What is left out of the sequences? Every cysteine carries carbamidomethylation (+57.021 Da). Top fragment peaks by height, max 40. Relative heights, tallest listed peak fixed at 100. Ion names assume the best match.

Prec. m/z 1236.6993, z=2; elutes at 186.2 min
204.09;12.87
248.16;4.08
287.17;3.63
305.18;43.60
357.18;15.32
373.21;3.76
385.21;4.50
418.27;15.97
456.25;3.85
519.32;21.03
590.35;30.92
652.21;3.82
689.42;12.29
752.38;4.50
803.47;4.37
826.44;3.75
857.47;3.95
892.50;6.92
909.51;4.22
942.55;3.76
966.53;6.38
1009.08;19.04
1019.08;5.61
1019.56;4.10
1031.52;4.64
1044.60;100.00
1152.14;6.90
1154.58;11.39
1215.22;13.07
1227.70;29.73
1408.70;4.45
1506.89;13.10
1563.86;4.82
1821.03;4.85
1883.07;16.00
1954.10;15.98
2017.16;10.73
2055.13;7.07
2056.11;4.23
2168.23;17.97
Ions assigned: 248.16 y2 | 287.17 y3-H2O | 305.18 y3 | 357.18 internal AVDA | 373.21 internal VSSV | 385.21 b4 | 418.27 y4 | 456.25 b5 | 519.32 y5 | 590.35 y6 | 689.42 y7 | 826.44 b9 | 892.50 b18 2+ | 909.51 y9 | 966.53 y10 | 1009.08 y20 2+ | 1019.08 b21-H2O 2+ | 1019.56 b21-NH3 2+ | 1044.60 y21 2+ | 1227.70 parent-H2O 2+ | 1506.89 b15 | 1821.03 y18 | 1883.07 b19 | 1954.10 b20 | 2017.16 y20 | 2055.13 b21 | 2168.23 b22
Top candidate: VAVDAPVSSVALRQLGGYVATIGTK, almost certain
Formula: C110H186N30O34; Theoretical neutral mass: 2471.3748 Da; Mass error: +3.7 ppm; Explained intensity: 84%; From protein: Regucalcin (Rgn, Q64374); Neutral mass: 2471.384 Da; Residues the ladder does not order: V1-D4, P6-V7, V10-L15, G17-Y18, T24-K25

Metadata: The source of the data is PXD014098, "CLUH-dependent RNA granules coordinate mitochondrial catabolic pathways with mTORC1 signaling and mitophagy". Species of origin: Mus musculus. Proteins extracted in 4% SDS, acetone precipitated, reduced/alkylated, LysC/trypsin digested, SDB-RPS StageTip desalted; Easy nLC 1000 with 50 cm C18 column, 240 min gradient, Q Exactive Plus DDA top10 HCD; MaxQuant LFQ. Sample details: material: primary hepatocytes; genotype: liver-specific Cluh knockout. Protease for the digest: trypsin. Note that fragmentation was by HCD.